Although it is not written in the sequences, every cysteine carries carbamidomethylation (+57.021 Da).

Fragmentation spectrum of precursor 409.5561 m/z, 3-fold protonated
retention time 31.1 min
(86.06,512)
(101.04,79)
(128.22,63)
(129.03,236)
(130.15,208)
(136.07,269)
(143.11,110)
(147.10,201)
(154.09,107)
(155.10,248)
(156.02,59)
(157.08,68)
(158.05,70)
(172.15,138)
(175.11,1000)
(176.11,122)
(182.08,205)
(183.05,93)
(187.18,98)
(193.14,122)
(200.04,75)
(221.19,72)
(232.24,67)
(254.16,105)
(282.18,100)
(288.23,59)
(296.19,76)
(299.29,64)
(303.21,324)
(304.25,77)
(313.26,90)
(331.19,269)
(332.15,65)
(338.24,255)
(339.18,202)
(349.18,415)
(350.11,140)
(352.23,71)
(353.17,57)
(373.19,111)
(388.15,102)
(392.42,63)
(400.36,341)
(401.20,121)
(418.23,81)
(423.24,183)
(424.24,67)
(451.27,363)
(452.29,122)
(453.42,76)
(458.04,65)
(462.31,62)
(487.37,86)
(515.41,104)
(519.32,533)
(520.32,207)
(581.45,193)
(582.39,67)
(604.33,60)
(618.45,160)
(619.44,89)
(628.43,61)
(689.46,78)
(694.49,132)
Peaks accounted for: y1 (175.11), y2 (303.21), y3 (418.23), y4 (581.45), y5 (694.49), y7^2+ (458.04), b2 (200.04), b3 (313.26), b2-18 (182.08), b3-17 (296.19), b4-18 (352.23), b6-18 (628.43), a2 (172.15), imm. L/I (86.06), imm. Y (136.07), y4 isotope (582.39)
Potential peptides: {"QALGYLYDKR": "almost certain"}
Modified residues: none | Chemical formula: C56H87N15O16 | Calculated mass: 1225.6455 Da | Mass error: +0.8 ppm | Intensity explained: 33% | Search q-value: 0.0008 | Protein match: 50S ribosomal protein L17, putative (TGME49_217590, A0A125YV74) | Protein positions: 499-508 | Taxon: Toxoplasma gondii | Neutral mass: 1225.646 Da | Order taken from the database: Q1-A2, G4-Y5

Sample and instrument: organism=Toxoplasma gondii. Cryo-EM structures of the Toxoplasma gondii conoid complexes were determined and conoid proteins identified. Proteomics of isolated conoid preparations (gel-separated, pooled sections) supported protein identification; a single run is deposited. Digestion: trypsin. The measurements were made on Orbitrap Eclipse. Low-resolution MS/MS; allow 0.5 m/z on fragment masses.